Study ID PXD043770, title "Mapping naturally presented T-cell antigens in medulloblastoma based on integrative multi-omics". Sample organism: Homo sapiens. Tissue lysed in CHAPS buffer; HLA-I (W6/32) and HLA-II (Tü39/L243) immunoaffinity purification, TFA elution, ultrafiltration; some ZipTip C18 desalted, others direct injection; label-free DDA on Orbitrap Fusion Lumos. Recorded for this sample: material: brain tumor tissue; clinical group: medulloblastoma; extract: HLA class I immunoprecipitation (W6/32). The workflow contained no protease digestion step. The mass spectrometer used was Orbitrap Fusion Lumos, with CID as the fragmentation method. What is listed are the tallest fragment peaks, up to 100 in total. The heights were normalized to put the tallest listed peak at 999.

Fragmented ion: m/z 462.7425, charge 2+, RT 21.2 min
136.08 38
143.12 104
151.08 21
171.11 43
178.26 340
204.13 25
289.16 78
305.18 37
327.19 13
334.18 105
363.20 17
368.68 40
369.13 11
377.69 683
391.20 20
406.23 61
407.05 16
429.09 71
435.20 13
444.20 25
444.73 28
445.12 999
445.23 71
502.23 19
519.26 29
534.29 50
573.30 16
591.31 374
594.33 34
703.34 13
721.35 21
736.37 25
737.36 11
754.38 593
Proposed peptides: {"GLYGQTTGK": "99%"}
Elemental formula: C40H65N11O14
Precursor error: -0.9 ppm
Matched intensity: 57%
Bonds covered: 6 of 8
Neutral mass: 923.470 Da
Annotation:
y(2) +GK: 204.13
y(3) +T: 305.18
y(4) +T: 406.23
y(5) +Q: 534.29
y(6) +G: 591.31
y(7) +Y: 754.38
y(7)^2: 377.69
b(2) +GL: 171.11
b(3) +Y: 334.18
b(4) +G: 391.20
b(5) +Q: 519.26
b(7) +TT: 721.35
y(6)-18: 573.30
y(7)-18: 736.37
y(7)-18^2: 368.68
b(5)-17: 502.23
b(7)-18: 703.34
a(2): 143.12
a(4): 363.20
imm Y: 136.08